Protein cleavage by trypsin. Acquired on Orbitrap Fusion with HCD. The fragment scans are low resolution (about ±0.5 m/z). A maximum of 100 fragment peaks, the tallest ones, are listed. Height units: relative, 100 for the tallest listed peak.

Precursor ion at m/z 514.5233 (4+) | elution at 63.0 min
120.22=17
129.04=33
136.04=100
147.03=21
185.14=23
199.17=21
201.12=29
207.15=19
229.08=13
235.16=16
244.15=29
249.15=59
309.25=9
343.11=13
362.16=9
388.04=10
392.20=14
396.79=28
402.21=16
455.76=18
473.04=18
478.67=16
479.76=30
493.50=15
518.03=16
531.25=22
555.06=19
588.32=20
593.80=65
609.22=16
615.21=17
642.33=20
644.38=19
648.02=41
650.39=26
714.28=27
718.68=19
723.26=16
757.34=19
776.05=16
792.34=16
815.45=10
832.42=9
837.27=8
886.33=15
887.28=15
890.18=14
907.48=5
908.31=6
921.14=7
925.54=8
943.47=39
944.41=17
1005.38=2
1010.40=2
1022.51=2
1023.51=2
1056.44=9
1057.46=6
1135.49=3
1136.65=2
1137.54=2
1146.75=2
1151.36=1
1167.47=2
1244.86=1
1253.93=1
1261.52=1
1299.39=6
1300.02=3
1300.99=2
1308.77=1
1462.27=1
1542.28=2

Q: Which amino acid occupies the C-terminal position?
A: K = lysine.

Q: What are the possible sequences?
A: LYDLNHNEIGELIRMPK (firm, 99%)

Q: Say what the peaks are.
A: [(147.03, "y_1"), (244.15, "y_2"), (531.25, "y_4"), (644.38, "y_5"), (757.34, "y_6"), (886.33, "y_7"), (943.47, "y_8"), (1056.44, "y_9"), (650.39, "y_11^2+"), (718.68, "y_12^2+"), (479.76, "y_12^3+"), (776.05, "y_13^2+"), (890.18, "y_15^2+"), (648.02, "y_16^3+"), (392.20, "b_3"), (129.04, "y_1-H2O"), (249.15, "a_2"), (593.80, "y_10^2+ or y_15^3+"), (136.04, "imm Y"), (944.41, "y_8 isotope"), (1057.46, "y_9 isotope")]

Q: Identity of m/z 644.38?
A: At m/z 644.38 the ion is y_5, which denotes the last 5 residues (IRMPK), charge 1+.

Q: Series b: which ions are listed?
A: b3.